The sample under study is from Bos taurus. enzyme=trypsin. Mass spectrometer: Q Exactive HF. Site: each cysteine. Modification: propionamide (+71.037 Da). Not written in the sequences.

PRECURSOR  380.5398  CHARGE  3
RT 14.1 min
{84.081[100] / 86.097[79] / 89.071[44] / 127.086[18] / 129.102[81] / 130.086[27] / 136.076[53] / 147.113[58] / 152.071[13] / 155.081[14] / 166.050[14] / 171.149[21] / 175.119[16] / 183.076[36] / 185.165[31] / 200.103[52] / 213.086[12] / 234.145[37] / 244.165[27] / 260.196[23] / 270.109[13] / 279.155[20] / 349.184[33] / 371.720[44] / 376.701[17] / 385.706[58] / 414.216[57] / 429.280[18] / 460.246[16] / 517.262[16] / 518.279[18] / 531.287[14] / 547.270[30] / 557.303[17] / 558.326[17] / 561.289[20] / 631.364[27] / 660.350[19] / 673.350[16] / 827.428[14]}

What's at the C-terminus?
Residue: lysine (K).

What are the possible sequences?
  AQLGPDEGKPK | confident

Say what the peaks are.
84.081 is imm(K-NH3); 86.097 is imm(L/I); 129.102 is y1-H2O; 130.086 is y1-NH3; 147.113 is y1; 183.076 is b2-NH3; 200.103 is b2; 244.165 is y2; 270.109 is int GPD; 376.701 is y7-H2O++; 385.706 is y7++; 414.216 is y8++; 429.280 is y4; 558.326 is y5; 673.350 is y6; 827.428 is y8